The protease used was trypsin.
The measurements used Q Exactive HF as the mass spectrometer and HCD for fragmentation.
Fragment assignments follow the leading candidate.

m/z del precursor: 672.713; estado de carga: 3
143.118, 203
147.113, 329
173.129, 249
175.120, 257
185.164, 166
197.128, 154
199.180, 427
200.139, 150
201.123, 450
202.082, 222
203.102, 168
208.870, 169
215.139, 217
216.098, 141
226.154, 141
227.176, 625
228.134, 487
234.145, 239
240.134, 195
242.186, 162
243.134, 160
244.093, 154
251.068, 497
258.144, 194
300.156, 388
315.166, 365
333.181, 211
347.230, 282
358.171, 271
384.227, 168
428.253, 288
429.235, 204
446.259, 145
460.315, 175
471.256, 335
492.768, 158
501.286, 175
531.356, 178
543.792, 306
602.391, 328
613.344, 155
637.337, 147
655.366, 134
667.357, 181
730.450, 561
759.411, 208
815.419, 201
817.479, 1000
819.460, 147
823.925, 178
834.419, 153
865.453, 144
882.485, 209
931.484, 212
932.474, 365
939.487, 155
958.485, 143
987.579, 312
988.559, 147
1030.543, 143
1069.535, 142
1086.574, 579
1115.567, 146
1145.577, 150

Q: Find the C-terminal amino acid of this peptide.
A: K, lysine.

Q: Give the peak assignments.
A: 147.11 y1 +K | 234.15 y2 +S | 347.23 y3 +I | 460.32 y4 +I | 531.36 y5 +A | 602.39 y6 +A | 730.45 y8 +GA | 817.48 y9 +S | 987.58 y11 +GL | 819.46 y16^2 | 242.19 b2 +KL | 882.49 b7 | 1086.57 b9 +FG | 543.79 b9^2 | 865.45 b7-NH3 | 1069.54 b9-NH3 | 216.10 internal-SGA | 240.13 internal-GLS-H2O | 258.14 internal-GLS | 315.17 internal-GLSG

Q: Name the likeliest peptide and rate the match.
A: {"KLHFIENFGLSGAAAIISK": 0.99}

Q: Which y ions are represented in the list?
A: y1, y2, y3, y4, y5, y6, y8, y9, y11 and y16.

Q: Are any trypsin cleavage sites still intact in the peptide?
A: Number missed: 1, directly after K1.

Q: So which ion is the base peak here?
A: For m/z 817.479, the assignment is y9: the last 9 residues (SGAAAIISK), charge 1+.

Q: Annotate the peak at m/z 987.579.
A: For m/z 987.579, the assignment is y11: the last 11 residues (GLSGAAAIISK), charge 1+.